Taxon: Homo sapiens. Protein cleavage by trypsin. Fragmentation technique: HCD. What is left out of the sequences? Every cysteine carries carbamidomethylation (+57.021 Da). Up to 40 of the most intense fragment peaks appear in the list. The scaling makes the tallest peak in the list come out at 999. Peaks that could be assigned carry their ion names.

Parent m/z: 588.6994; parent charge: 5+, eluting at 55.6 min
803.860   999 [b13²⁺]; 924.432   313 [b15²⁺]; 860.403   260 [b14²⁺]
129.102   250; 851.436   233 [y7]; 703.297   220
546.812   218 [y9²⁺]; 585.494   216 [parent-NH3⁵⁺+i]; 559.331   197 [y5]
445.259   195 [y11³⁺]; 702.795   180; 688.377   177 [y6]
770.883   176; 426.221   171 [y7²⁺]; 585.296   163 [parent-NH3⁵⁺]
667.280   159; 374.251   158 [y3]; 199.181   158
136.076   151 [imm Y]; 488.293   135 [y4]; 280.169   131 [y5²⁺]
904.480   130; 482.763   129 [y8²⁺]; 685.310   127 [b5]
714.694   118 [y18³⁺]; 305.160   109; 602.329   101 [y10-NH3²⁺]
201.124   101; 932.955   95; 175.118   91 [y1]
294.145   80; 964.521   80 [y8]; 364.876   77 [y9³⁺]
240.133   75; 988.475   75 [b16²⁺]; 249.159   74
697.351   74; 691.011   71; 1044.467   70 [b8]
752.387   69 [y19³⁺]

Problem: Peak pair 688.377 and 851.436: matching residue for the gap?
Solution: The spacing of 163.059 matches tyrosine (Y), whose residue mass is 163.063.

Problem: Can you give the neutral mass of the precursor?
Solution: (m/z − 1.00728) × 5 = 2938.461 Da.

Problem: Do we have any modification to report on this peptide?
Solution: No reportable modification.

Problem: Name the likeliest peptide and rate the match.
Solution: SYRFMIMDRFGSDLQKIYEANAKR
Probability correct: 99%